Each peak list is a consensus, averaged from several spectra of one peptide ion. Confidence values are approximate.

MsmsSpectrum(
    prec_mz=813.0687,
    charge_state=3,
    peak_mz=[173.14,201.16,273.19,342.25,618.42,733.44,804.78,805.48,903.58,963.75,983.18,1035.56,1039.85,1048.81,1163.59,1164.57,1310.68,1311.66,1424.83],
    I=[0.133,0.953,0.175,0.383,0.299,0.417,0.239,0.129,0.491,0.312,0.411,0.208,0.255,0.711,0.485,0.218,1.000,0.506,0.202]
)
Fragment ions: 618.42: y5, 733.44: y6, 903.58: y8, 1163.59: y10, 1310.68: y11, 804.78: y14 2+, 963.75: y17 2+, 1048.81: y19 2+, 342.25: b3, 983.18: y18-H2O 2+, 1039.85: y19-H2O 2+, 201.16: a2, 1164.57: y10 isotope, 1311.66: y11 isotope
Leading candidate: EVILGTESGQIFEMAVDEADKR (confidence 0.90)
Modified residues: none
Calculated mass: 2436.1843 Da
Explained intensity: 89%
Order taken from the database: E1-I3, L4-G5, T6-S8, G9-I11, E13-M14, A15-V16, E18-R22

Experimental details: Material from Zea mays was analysed. The experiment used HCD for fragmentation. The fragment scans are low resolution (about ±0.5 m/z).